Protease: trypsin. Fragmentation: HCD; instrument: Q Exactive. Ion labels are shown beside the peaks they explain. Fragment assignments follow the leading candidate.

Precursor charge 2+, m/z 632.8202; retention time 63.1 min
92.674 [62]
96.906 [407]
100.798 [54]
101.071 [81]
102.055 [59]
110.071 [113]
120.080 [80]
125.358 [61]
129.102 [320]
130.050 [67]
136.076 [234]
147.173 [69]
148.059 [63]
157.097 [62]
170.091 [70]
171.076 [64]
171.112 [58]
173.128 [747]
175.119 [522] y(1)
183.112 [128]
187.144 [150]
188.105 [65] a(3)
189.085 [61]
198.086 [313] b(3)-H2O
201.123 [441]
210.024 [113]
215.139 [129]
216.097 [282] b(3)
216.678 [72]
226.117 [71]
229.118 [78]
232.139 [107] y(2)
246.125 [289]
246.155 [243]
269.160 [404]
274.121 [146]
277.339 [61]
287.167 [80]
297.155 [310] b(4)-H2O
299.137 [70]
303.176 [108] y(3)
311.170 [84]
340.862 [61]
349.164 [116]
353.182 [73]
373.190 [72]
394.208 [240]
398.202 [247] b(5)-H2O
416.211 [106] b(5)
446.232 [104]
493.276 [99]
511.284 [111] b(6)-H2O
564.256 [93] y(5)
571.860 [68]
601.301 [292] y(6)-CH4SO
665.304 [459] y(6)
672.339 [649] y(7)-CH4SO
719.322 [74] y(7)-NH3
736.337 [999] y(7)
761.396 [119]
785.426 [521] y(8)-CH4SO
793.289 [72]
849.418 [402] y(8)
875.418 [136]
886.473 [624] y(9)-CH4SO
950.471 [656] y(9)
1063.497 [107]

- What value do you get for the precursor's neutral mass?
  1263.626 Da, where the mass equals 2 times (m/z − 1.00728).

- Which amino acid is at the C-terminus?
  R, arginine.

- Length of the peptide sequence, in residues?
  It contains 13 residues.

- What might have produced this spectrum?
  GGTVTIATNM[Oxidation]AGR, 0.98

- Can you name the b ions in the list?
  b3 and b5.

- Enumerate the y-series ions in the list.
  y1, y2, y3, y5, y6, y7, y8 and y9.

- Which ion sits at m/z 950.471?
  At m/z 950.471: y(9), corresponding to the last 9 residues (TIATNMAGR), charge 1+.

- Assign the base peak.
  The ion y(7) gives the peak at m/z 736.337; it corresponds to the last 7 residues (ATNMAGR), charge 1+.